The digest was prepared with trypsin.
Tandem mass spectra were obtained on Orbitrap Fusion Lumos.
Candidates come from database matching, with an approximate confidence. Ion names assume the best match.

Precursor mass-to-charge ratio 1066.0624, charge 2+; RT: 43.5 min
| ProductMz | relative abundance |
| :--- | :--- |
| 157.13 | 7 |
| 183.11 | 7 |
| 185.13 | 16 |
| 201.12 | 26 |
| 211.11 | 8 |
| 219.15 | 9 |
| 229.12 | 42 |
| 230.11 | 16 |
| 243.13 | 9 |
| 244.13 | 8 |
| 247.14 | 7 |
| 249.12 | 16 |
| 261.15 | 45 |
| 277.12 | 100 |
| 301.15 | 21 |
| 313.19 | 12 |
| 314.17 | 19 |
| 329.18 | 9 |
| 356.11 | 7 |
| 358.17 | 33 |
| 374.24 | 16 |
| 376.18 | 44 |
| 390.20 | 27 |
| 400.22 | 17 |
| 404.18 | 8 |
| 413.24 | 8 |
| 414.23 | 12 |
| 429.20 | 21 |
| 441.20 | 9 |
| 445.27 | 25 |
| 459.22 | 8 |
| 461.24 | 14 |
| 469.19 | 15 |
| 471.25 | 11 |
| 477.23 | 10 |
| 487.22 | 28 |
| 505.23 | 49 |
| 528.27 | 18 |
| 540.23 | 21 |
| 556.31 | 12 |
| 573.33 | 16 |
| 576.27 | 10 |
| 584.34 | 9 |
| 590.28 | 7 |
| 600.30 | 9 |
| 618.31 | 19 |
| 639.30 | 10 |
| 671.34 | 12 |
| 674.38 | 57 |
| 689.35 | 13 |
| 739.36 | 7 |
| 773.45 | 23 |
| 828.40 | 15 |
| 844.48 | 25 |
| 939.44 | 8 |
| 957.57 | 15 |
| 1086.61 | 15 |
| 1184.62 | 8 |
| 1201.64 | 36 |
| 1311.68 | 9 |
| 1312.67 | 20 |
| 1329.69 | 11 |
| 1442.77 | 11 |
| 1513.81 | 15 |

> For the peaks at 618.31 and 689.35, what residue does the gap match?
The gap amounts to 71.04; the matching residue is alanine (A) at residue mass 71.04.

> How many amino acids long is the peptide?
19 residues long.

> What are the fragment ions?
261.15  y2 +NK
374.24  y3 +I
445.27  y4 +A
573.33  y5 +Q
674.38  y6 +T
773.45  y7 +V
844.48  y8 +A
957.57  y9 +I
1086.61  y10 +E
1201.64  y11 +N(+0.98)
1329.69  y12 +Q
1442.77  y13 +L
1513.81  y14 +A
229.12  b2 +EV
376.18  b3 +F
505.23  b4 +E
618.31  b5 +I
689.35  b6 +A
244.13  y2-NH3
556.31  y5-NH3
1184.62  y11-NH3
1311.68  y12-H2O
1312.67  y12-NH3
211.11  b2-H2O
358.17  b3-H2O
487.22  b4-H2O
600.30  b5-H2O
671.34  b6-H2O
201.12  a2
477.23  a4
157.13  int. IA-CO
185.13  int. IA
219.15  int. VF-CO
230.11  int. TQ
243.13  int. EI
247.14  int. VF
249.12  int. FE-CO
277.12  int. FE
301.15  int. TQA
313.19  int. ALQ
314.17  int. EIA
329.18  int. VTQ
390.20  int. FEI
400.22  int. AVTQ
413.24  int. EIAV
414.23  int. TQAI
429.20  int. N(+0.98)EIA
461.24  int. FEIA

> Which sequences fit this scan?
EVFEIALQN(+0.98)EIAVTQAINK
Probability correct: 0.99

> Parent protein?
Ferritin (Fjoh_0690, A5FM49), residues 94 to 112.

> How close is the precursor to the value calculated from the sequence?
Calculated m/z 1066.0677 implies an error of -5.0 ppm.

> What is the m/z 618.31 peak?
m/z 618.31: b5, the first 5 residues (EVFEI), charge 1+.

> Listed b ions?
b2, b3, b4, b5 and b6.